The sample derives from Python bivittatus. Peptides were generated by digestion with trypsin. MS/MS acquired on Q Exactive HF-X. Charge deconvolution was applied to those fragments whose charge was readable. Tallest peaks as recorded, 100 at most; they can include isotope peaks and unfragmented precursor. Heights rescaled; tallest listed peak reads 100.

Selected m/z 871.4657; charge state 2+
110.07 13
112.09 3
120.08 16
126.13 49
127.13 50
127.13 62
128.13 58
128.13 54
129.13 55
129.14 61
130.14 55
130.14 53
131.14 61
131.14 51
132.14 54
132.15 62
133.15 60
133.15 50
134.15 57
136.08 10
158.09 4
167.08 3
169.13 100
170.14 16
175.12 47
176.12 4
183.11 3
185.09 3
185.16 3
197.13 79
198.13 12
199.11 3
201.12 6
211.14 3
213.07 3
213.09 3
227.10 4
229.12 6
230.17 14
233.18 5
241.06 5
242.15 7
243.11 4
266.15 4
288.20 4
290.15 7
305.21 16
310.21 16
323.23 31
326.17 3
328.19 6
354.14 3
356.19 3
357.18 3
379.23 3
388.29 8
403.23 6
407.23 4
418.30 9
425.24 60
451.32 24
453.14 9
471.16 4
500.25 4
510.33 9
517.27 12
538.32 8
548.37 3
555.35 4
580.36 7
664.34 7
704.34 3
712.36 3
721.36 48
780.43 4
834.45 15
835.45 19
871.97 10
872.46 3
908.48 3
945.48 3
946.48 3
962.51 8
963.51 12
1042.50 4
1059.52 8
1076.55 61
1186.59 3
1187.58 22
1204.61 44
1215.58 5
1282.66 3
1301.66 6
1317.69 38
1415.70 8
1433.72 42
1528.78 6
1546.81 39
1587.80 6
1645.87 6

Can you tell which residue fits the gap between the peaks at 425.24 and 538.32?
The match is leucine or isoleucine (L/I): gap 113.08, residue mass 113.08.

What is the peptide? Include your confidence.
{"PVLDLQNQLGFNLDR": "secure"}

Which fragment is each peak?
169.13 is a_2, 197.13 is b_2, 127.13 is reporter ion, 132.15 is reporter ion, 129.14 is reporter ion, 1076.55 is y_9, 131.14 is reporter ion, 133.15 is reporter ion, 425.24 is b_4, 128.13 is reporter ion, 134.15 is reporter ion, 129.13 is reporter ion, 130.14 is reporter ion, 128.13 is reporter ion, 132.14 is reporter ion, 130.14 is reporter ion, 131.14 is reporter ion, 127.13 is reporter ion, 133.15 is reporter ion, 126.13 is reporter ion, 721.36 is y_6, 175.12 is y_1, 1204.61 is y_10, 1317.69 is y_11, 1187.58 is y_10-NH3, 310.21 is b_3, 120.08 is immonium F, 170.14 is a_2 13C, 834.45 is y_7, 517.27 is y_4, 198.13 is b_2 13C, 510.33 is a_5, 538.32 is b_5, 1415.70 is y_12-NH3, 1059.52 is y_9-NH3, 962.51 is y_8, 290.15 is y_2, 242.15 is internal LQ, 664.34 is y_5, 229.12 is internal LD, 328.19 is internal VLD, 201.12 is internal LD-CO, 1528.78 is y_13-NH3, 403.23 is y_3, 500.25 is y_4-NH3, 176.12 is y_1 13C, 158.09 is y_1-NH3, 407.23 is b_4-H2O, 243.11 is internal QN, 780.43 is b_7, 946.48 is y_8-NH3 13C, 357.18 is internal DLQ, 945.48 is y_8-NH3, 1186.59 is y_10-H2O, 704.34 is y_6-NH3, 356.19 is internal LQN, 112.09 is immonium R-NH3, 908.48 is b_8

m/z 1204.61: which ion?
The ion at m/z 1204.61 is y_10, corresponding to the last 10 residues (QNQLGFNLDR), charge 1+.